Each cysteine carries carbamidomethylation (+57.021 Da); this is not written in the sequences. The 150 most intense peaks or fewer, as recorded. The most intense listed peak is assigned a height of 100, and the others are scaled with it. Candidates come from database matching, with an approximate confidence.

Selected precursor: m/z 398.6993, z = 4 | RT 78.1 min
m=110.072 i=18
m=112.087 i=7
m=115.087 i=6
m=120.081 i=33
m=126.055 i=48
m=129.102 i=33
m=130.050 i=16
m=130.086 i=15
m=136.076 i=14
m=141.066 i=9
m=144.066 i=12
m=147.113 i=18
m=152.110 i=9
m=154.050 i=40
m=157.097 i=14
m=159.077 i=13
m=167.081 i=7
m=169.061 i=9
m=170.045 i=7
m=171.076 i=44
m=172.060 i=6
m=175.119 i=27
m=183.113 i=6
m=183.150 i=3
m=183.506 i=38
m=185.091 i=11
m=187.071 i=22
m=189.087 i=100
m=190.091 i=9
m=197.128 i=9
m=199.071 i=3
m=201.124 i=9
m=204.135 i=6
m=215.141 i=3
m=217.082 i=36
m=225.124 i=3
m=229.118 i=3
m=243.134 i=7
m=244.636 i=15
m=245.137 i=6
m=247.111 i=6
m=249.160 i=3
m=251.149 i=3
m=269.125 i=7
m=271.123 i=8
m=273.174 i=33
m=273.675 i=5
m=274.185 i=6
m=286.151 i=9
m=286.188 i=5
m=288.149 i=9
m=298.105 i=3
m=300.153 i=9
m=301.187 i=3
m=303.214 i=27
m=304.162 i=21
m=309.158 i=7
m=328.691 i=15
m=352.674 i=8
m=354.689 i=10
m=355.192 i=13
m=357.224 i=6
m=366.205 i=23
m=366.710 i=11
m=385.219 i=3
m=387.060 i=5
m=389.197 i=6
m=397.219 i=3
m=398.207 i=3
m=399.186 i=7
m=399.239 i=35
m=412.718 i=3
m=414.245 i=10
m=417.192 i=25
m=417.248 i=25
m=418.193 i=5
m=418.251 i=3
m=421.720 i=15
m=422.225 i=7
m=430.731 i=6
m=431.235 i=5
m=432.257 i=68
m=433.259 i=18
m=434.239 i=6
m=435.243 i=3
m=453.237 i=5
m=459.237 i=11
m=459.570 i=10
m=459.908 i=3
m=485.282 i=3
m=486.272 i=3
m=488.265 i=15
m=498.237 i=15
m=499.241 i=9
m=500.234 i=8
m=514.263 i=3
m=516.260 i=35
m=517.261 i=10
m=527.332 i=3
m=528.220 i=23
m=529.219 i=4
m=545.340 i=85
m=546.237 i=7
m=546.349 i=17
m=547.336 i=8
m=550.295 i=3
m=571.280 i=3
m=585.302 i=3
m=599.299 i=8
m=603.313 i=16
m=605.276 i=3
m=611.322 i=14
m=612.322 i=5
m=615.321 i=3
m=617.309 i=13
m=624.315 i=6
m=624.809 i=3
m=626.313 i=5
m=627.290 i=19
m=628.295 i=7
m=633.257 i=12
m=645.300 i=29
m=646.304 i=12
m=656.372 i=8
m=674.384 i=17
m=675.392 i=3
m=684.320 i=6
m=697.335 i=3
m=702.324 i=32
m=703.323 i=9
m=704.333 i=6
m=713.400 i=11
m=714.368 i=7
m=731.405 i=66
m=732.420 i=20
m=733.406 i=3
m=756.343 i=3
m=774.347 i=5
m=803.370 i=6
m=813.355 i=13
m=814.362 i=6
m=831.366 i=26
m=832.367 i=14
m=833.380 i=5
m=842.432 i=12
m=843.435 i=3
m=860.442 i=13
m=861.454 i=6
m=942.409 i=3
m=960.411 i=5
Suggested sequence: SEMREVEGELERK, probability 0.99
Chemical formula: C64H110N20O25S
Calculated mass: 1590.7672 Da
Mass error: +0.6 ppm
Backbone bonds with an ion: 8 of 12
Protein: Laminin subunit gamma-2 (LAMC2, Q13753)
Position in protein: 1051-1063
Organism: Homo sapiens
Assignments:
112.087 → immonium R-NH3
129.102 → y1-H2O
130.086 → y1-NH3
147.113 → y1
152.110 → y2^2
189.087 → a2
190.091 → a2 iso1
199.071 → b2-H2O
217.082 → b2
273.174 → y4^2
273.675 → y4^2 iso1
286.188 → y2-NH3
300.153 → internal-GEL
303.214 → y2
328.691 → y5-H2O^2
366.205 → y6^2
366.710 → y6^2 iso1
385.219 → internal-REV
414.245 → y3-H2O
417.192 → internal-EMR
418.193 → internal-EMR iso1
421.720 → y7-H2O^2
422.225 → y7-H2O^2 iso1
430.731 → y7^2
431.235 → y7^2 iso1
432.257 → y3
433.259 → y3 iso1
459.237 → y11^3
459.570 → y11^3 iso1
459.908 → y11^3 iso2
514.263 → internal-REVE
516.260 → internal-MREV
517.261 → internal-MREV iso1
527.332 → y4-H2O
545.340 → y4
546.237 → internal-EMRE
656.372 → y5-H2O
674.384 → y5
675.392 → y5 iso1
713.400 → y6-H2O
731.405 → y6
842.432 → y7-H2O
843.435 → y7-H2O iso1
860.442 → y7

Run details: Species: Homo sapiens. Experimental condition: material: high-grade serous ovarian tumour tissue; clinical group: high-grade serous ovarian cancer. Proteolytic enzyme: trypsin. The spectra were recorded with HCD fragmentation.